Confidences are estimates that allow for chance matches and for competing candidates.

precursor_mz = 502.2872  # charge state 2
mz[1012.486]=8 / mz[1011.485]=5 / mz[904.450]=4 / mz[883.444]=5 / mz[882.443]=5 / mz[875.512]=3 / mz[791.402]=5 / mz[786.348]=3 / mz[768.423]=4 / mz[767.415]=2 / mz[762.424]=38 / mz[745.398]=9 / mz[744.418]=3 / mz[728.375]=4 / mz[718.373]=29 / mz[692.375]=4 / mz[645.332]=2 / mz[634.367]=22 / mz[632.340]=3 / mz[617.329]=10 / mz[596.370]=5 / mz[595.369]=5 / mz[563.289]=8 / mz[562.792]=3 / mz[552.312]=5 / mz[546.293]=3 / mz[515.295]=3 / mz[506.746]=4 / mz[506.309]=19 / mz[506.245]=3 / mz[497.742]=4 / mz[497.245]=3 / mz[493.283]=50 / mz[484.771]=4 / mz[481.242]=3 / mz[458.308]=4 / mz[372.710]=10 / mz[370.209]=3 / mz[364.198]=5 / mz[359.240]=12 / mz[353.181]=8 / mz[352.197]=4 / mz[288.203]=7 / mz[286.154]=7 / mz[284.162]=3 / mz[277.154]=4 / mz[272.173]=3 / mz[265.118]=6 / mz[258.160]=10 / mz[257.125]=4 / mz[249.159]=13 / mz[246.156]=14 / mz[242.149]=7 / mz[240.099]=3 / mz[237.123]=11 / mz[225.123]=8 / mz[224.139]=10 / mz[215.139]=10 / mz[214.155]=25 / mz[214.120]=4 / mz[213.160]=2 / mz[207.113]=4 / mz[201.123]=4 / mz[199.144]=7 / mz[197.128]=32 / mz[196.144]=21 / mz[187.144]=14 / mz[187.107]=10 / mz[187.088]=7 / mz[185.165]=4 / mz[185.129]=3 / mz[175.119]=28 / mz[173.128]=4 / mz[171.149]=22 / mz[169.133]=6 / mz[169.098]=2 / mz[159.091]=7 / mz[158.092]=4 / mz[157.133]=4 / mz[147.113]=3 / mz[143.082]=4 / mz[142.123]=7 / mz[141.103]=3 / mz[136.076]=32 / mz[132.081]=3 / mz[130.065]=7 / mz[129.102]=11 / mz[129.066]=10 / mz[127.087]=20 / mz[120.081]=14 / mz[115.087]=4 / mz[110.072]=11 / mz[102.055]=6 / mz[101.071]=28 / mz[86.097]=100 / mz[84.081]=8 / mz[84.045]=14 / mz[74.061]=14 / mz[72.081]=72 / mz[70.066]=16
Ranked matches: {"QIQQFLAR": "99%"}
Modifications: none; Theoretical neutral mass: 1002.5611 Da; Error: -1.2 ppm; Share of listed intensity explained: 40%; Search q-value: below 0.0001; From protein: Transcriptional regulator, GntR family (Pden_4868, A1BBN4); Residues: 217-224; Taxon: Paracoccus denitrificans; Measured neutral mass: 1002.560 Da
Annotated peaks: imm(L/I) at 86.10; parent-H2O++ at 493.28; y6 at 762.42; y1 at 175.12; a1 at 101.07; a2 at 214.16; y5 at 634.37; y4 at 506.31; y2 at 246.16; imm(F) at 120.08; imm(Q-NH3) at 84.05; y3 at 359.24; b2-H2O at 224.14; y6-NH3 at 745.40; b3-NH3 at 353.18; b2-NH3 at 225.12; b2 at 242.15; b3-H2O at 352.20; y1-NH3 at 158.09; b4-NH3 at 481.24; y7 at 875.51; b3 at 370.21; b5 at 645.33
Another precursor seems to contribute: ITYLEDGDHAVIR, charge 3, m/z 501.26; its peaks: b2 at 215.14; y2 at 288.20; y4 at 458.31; y5 at 595.37; y7 at 767.42; y8 at 882.44; y9 at 1011.49

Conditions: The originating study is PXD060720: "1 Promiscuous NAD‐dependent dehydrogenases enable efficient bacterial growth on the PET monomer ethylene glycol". The material is from Paracoccus denitrificans SD1. The sample: material: cells. Proteins were digested with trypsin. Precursors were fragmented using HCD; instrument: Orbitrap Exploris 480.